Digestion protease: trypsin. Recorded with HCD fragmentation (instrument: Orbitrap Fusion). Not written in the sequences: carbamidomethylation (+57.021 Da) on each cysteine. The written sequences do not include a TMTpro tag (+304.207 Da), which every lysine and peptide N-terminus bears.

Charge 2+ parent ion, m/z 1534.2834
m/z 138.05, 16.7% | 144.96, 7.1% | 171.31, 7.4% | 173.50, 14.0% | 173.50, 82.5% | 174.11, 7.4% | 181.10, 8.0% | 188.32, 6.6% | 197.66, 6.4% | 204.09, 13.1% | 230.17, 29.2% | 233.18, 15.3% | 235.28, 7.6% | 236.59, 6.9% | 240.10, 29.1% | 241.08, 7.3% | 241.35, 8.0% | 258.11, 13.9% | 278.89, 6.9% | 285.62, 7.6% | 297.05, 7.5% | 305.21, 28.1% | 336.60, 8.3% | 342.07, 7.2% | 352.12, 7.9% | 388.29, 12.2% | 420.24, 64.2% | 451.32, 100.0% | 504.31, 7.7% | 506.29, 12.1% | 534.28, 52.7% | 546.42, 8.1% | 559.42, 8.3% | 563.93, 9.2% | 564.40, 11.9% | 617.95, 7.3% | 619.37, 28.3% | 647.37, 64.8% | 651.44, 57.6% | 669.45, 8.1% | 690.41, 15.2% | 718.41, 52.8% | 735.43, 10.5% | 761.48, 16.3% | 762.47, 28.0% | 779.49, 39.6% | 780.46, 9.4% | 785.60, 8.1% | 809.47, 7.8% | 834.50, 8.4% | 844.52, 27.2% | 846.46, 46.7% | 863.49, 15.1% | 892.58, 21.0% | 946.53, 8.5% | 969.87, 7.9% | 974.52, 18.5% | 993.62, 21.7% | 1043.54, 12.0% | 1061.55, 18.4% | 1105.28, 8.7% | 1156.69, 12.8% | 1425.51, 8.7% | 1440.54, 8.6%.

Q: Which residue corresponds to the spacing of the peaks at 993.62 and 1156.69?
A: The distance between the peaks is 163.07, which fits the residue mass of tyrosine (Y), 163.06.

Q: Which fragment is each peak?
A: 451.32 [y1] | 564.40 [y2] | 651.44 [y3] | 779.49 [y4] | 892.58 [y5] | 993.62 [y6] | 1156.69 [y7] | 420.24 [b1] | 534.28 [b2] | 647.37 [b3] | 718.41 [b4] | 846.46 [b5] | 974.52 [b6] | 1061.55 [b7] | 761.48 [y4-H2O] | 762.47 [y4-NH3] | 1043.54 [b7-H2O] | 506.29 [a2] | 619.37 [a3] | 690.41 [a4] | 946.53 [a6] | 240.10 [int(EQ-H2O)] | 258.11 [int(EQ)] | 305.21 [tag ion]

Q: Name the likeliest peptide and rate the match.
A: DNLAQQSFNM(ox)EQANYTIQSLK (very strong)

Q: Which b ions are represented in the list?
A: b1, b2, b3, b4, b5, b6 and b7.

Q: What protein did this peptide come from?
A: Charged multivesicular body protein 5 (Chmp5, Q4QQV8), residues 80 to 100.

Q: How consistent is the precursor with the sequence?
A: Error in ppm: -1.8 (calculated m/z 1534.2861).